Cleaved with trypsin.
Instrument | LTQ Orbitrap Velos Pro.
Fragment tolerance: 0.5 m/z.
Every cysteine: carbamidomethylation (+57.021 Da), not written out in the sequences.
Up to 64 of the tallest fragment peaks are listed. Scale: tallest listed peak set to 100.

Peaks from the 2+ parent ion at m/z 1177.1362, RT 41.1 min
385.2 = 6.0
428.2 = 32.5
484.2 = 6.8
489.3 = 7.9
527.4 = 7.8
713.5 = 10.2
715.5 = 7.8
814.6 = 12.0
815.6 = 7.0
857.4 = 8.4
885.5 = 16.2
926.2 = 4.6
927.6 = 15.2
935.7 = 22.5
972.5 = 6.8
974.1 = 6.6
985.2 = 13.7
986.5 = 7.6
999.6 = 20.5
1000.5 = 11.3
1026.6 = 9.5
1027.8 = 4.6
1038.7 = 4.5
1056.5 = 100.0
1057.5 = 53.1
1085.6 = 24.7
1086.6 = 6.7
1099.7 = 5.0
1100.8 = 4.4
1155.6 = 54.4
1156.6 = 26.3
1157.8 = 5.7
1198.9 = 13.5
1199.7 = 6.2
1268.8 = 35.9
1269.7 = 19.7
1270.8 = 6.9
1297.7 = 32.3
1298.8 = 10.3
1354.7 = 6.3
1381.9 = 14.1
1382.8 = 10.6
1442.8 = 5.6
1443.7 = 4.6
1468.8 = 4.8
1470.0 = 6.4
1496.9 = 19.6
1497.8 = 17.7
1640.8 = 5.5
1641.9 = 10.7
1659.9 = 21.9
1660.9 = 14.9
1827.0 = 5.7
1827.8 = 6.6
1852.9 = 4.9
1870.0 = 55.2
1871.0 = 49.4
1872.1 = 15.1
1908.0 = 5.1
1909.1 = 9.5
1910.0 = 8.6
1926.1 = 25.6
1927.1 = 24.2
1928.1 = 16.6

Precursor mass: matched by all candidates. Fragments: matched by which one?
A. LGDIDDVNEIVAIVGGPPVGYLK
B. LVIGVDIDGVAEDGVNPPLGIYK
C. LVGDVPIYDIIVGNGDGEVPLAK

Option: C; peptide: LVGDVPIYDIIVGNGDGEVPLAK. Counting the matched b and y ions gives 4 for A, 4 for B and 26 for C.

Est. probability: 0.99
Marked peaks: 385.2 = b4, 428.2 = y4, 484.2 = b5, 527.4 = y5, 713.5 = y7, 857.4 = b8, 885.5 = y9, 935.7 = y18++, 972.5 = b9, 985.2 = y19++, 999.6 = y10, 1000.5 = y10 isotope, 1056.5 = y11, 1057.5 = y11 isotope, 1085.6 = b10, 1086.6 = b10 isotope, 1155.6 = y12, 1156.6 = y12 isotope, 1198.9 = b11, 1199.7 = b11 isotope, 1268.8 = y13, 1269.7 = y13 isotope, 1297.7 = b12, 1298.8 = b12 isotope, 1354.7 = b13, 1381.9 = y14, 1382.8 = y14 isotope, 1468.8 = b14, 1496.9 = y15, 1497.8 = y15 isotope, 1640.8 = b16, 1641.9 = y16-H2O, 1659.9 = y16, 1660.9 = y16 isotope, 1827.0 = b18, 1870.0 = y18, 1871.0 = y18 isotope, 1908.0 = b19-H2O, 1909.1 = b19-NH3, 1910.0 = b19-NH3 isotope, 1926.1 = b19, 1927.1 = b19 isotope